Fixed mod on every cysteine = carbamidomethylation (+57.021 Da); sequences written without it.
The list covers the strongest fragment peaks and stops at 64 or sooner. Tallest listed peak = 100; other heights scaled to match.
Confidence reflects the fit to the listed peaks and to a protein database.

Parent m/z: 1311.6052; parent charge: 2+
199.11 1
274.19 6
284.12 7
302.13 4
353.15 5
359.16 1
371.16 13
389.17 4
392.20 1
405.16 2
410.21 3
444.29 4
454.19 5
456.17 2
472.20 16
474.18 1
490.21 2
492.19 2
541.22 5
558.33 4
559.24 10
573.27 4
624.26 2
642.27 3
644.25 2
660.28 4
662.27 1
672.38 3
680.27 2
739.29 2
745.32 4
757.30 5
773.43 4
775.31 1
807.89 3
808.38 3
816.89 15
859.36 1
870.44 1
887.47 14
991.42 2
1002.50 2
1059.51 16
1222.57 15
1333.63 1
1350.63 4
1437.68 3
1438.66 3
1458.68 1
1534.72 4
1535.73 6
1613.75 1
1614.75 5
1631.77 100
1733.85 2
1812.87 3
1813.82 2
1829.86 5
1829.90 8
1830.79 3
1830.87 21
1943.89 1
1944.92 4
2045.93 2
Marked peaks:
* 274.19 = y2
* 444.29 = y4
* 558.33 = y5
* 672.38 = y6
* 773.43 = y7
* 887.47 = y8
* 1002.50 = y9
* 1059.51 = y10
* 1222.57 = y11
* 1350.63 = y12
* 1437.68 = y13
* 1534.72 = y14
* 1631.77 = y15
* 1829.90 = y17
* 1944.92 = y18
* 2045.93 = y19
* 302.13 = b3
* 389.17 = b4
* 490.21 = b5
* 991.42 = b10
* 870.44 = y8-NH3
* 1333.63 = y12-NH3
* 1613.75 = y15-H2O
* 1614.75 = y15-NH3
* 807.89 = y15-NH3++
* 1812.87 = y17-NH3
* 284.12 = b3-H2O
* 371.16 = b4-H2O
* 472.20 = b5-H2O
* 559.24 = b6-H2O
* 660.28 = b7-H2O
* 775.31 = b8-H2O
* 199.11 = PT internal
* 405.16 = TSTD internal
* 410.21 = PPSQ internal
* 573.27 = PPSQY internal
* 1535.73 = y14 13C
Rank 1: [Acetyl]-ASTSTSTDPTPPSQYGDNTNNGIVR 99%
Elemental formula: C107H168N32O45 | Monoisotopic mass: 2621.1841 Da | Precursor mass error: +4.5 ppm | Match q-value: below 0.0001 | Protein: dTMP kinase (SMACR_09145, A0A8S8ZU03) | Residues: 2-26 | Taxon: Sordaria macrospora | Observed mass: 2621.196 Da

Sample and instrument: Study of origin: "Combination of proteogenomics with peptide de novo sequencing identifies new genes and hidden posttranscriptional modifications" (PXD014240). Sampled organism(s): Sordaria macrospora. Conditions of this sample: strain: R19027 (wild type); genotype: wild type; genome: PRJNA391581; material: mycelium; time: 7 days; medium: BMM liquid medium; method: trypsin digestion, pH 8. Digestion was done with trypsin.